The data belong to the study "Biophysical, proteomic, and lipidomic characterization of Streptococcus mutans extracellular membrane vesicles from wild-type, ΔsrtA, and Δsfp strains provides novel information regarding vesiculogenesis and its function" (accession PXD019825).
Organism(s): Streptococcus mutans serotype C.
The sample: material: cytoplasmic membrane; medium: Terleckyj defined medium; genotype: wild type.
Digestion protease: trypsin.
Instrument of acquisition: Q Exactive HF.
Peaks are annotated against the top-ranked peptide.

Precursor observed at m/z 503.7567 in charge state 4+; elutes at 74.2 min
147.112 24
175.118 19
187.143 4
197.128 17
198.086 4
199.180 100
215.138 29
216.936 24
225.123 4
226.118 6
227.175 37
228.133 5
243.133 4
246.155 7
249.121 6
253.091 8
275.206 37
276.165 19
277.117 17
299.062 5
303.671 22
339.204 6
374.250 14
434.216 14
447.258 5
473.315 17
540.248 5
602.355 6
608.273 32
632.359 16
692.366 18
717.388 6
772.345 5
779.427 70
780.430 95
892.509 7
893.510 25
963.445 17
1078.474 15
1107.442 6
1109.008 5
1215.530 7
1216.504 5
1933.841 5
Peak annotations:
175.12	y1+
215.14	a2+
225.12	b2-H2O+
243.13	b2+
246.16	y2+
374.25	y3+
473.32	y4+
602.36	y5+
608.27	y10++
717.39	y6+
963.45	y8+
1078.47	y9+
1215.53	y10+
Proposed sequence: ELLLNTIHDMDDEVKAR - 99%
PTMs: none
Formula: C85H142N24O30S
Monoisotopic mass: 2011.0044 Da
Mass error: -3.3 ppm
Cleavages seen: 10 of 16
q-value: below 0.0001
Organism: Streptococcus mutans